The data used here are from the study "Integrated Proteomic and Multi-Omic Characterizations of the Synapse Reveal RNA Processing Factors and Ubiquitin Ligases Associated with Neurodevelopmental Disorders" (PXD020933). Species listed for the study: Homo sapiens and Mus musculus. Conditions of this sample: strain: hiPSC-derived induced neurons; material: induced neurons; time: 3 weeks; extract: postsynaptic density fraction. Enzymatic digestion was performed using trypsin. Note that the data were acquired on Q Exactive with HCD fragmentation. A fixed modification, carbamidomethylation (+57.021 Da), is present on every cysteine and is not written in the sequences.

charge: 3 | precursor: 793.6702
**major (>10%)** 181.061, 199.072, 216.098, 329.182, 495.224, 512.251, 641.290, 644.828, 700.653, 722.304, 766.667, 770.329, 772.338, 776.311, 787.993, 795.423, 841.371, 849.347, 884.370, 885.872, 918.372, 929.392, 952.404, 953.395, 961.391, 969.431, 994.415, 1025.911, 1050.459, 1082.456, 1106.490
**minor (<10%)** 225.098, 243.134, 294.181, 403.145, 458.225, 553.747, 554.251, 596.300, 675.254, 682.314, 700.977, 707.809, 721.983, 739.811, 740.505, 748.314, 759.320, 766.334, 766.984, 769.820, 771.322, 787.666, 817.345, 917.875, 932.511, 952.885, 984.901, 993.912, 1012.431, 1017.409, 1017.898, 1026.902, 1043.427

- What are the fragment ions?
  294.18 y2 +FK
512.25 y3 +W[Dioxidation]
641.29 y4 +E
770.33 y5 +E
841.37 y6 +A
969.43 y7 +Q
1106.49 y8 +H
553.75 y8^2
748.31 y11^2 +QNM[Oxidation]
849.35 y13^2 +SD
917.88 y14^2 +H
961.39 y15^2 +S
1025.91 y16^2 +E
1082.46 y17^2 +L
216.10 b2 +SQ
329.18 b3 +L
458.23 b4 +E
682.31 b6 +SH
884.37 b8 +SD
1012.43 b9 +Q
769.82 b13^2
495.22 y3-NH3
952.40 y7-NH3
739.81 y11-NH3^2
817.35 y13-CH4SO^2
885.87 y14-CH4SO^2
929.39 y15-CH4SO^2
952.89 y15-NH3^2
993.91 y16-CH4SO^2
1017.41 y16-NH3^2
1050.46 y17-CH4SO^2
199.07 b2-NH3
994.42 b9-H2O
772.34 precursor-CH4SO^3
787.67 precursor-H2O^3
787.99 precursor-NH3^3
225.10 int SH
243.13 int LE
554.25 y8^2 iso1
918.37 y14^2 iso1
953.40 y15-NH3^2 iso1

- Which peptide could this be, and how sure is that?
  SQLESHSDQNM[Oxidation]HQAEEW[Dioxidation]FK
Confidence in the match: 90%

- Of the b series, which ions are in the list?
  b2, b3, b4, b6, b8, b9 and b13.

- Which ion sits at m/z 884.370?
  m/z 884.370 is assigned as b8, that is, the first 8 residues (SQLESHSD), charge 1+.